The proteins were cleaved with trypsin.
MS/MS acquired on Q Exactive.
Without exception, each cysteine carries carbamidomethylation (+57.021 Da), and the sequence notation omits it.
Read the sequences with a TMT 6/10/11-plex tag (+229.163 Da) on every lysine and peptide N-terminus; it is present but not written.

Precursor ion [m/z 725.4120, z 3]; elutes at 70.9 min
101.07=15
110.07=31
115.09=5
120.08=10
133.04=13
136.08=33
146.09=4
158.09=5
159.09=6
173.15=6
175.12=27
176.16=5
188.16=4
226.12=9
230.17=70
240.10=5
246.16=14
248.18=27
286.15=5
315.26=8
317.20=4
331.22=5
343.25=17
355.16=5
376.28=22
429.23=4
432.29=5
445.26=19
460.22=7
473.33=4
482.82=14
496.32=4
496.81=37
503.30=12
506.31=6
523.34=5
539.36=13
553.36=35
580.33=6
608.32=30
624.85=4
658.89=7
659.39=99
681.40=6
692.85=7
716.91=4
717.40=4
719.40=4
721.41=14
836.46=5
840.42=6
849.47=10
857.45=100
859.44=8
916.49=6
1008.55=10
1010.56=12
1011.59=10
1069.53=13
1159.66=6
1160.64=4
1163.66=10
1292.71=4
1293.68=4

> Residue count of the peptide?
A total of 14 residues.

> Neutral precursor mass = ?
2173.214 Da, the result of (m/z minus 1.00728) times 3.

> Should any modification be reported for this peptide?
Nope.

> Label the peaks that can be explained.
{"y1": 175.12, "y4": 503.30, "y7": 857.45, "y7 2+": 429.23, "y9": 1069.53, "y13 2+": 916.49, "b1": 343.25, "b2": 506.31, "b3 2+": 432.29, "b4 2+": 496.81, "b5 2+": 553.36, "b7 2+": 659.39, "b10 2+": 836.46, "y1-NH3": 158.09, "y2-NH3": 286.15, "y7-NH3": 840.42, "a1": 315.26, "parent-H2O 3+": 719.40, "int. PQ": 226.12, "int. PQE": 355.16, "imm(Q)": 101.07, "imm(Y)": 136.08, "intact tag": 230.17}

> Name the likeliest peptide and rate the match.
LYKELPDPQESIQR
How sure: near certain
Close rivals: -